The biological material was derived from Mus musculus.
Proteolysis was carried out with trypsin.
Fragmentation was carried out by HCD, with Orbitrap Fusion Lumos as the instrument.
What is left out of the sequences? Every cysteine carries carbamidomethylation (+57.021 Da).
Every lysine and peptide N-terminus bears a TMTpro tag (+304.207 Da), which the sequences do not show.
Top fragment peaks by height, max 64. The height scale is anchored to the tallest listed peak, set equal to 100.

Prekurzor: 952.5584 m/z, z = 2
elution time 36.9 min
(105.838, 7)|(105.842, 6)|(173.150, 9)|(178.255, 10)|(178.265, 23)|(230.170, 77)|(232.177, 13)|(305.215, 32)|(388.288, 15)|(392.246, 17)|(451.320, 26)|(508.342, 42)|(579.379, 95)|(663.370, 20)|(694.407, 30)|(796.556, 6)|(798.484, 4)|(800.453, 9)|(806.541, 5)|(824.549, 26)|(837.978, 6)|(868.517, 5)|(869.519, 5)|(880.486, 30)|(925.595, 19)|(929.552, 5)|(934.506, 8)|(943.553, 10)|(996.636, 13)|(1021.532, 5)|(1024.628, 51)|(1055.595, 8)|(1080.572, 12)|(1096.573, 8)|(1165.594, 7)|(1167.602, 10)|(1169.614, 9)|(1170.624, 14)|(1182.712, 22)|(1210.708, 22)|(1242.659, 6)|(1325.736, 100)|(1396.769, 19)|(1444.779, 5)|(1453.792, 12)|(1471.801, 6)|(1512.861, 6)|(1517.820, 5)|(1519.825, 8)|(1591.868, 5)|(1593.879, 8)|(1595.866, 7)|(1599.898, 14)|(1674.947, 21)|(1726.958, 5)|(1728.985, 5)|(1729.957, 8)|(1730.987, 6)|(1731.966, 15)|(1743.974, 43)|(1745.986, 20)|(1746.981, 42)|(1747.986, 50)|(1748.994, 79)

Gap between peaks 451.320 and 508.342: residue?
The interval measures 57.022 and matches glycine (G), residue mass 57.021.

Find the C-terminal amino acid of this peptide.
Lysine (K).

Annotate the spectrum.
1325.736 b6
579.379 y3
1024.628 b4
508.342 y2
305.215 whole tag
694.407 y4
880.486 y5
451.320 y1
824.549 b2
1210.708 b5
1182.712 a5
663.370 b6 2+
1396.769 b7
925.595 a3
392.246 b1
996.636 a4
1080.572 y7
1453.792 b8
943.553 parent-H2O 2+
796.556 a2
1512.861 y8
806.541 b2-H2O

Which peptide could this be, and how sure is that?
SKEAWDAGK [0.99]

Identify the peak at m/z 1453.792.
You are looking at b8 at m/z 1453.792, which corresponds to the first 8 residues (SKEAWDAG), charge 1+.